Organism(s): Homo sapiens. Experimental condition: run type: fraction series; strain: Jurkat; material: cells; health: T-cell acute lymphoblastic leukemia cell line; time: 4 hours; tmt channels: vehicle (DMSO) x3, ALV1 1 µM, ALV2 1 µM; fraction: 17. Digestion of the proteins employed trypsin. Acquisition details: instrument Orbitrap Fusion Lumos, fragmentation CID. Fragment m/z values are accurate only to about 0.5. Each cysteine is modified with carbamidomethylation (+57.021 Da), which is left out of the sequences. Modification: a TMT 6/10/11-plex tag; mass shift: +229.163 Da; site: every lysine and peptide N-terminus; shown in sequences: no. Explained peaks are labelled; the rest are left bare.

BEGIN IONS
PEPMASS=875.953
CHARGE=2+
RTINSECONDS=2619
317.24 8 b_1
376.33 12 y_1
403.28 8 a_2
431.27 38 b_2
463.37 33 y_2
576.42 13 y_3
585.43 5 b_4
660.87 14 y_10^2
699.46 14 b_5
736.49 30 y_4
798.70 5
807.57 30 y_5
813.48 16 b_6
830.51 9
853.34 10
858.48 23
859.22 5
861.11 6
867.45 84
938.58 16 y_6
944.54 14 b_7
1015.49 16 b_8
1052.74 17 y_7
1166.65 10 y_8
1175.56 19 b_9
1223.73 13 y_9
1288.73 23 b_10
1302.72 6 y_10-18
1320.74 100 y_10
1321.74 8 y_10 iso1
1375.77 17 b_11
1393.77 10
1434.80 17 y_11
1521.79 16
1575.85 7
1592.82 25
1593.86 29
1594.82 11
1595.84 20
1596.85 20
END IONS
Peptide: SNPGNNMACISK
Confidence: 99%
PTMs: only the fixed ones | Chemical formula: C66[13C]8H125N19[15N]2O23S2 | Intensity explained: 64% | Cleavages seen: 11 of 11 | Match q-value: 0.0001